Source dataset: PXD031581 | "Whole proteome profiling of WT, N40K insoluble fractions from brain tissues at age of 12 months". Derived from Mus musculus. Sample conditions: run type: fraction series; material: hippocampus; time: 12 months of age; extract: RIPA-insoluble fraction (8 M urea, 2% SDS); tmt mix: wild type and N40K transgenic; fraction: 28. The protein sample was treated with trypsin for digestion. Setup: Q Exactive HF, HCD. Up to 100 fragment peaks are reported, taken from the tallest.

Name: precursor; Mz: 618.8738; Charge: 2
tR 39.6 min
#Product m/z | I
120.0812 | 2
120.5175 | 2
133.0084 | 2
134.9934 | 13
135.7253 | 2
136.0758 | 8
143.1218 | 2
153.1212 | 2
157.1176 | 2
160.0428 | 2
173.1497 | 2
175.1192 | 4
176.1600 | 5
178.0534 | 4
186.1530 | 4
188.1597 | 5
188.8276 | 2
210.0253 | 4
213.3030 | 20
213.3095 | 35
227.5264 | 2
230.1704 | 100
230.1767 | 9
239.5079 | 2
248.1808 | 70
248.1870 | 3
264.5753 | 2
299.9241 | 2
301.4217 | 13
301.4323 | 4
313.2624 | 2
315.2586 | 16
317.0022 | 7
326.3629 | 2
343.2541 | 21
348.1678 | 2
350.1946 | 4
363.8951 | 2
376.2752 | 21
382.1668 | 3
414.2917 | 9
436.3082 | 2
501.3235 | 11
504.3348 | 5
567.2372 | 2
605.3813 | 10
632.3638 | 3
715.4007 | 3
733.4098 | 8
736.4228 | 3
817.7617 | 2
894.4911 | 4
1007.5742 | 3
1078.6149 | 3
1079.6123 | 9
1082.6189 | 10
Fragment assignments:
ion	m/z
y1	376.2752
y2	504.3348
y3	605.3813
y4	736.4228
y6	894.4911
b1	343.2541
b2	414.2917
b3	501.3235
b4	632.3638
b5	733.4098
b5-H2O	715.4007
a1	315.2586
tag ion	230.1704
Ranking:
1. (tmt)-LASMTQK(tmt) (confident, 99%)
PTMs: a TMT 6/10/11-plex tag on the N-terminus and a TMT 6/10/11-plex tag on K7
Formula: C48[13C]8H99N11[15N]2O15S
Calculated monoisotopic mass: 1235.7313 Da
Intensity explained: 43%
Residues whose order the peaks leave open: none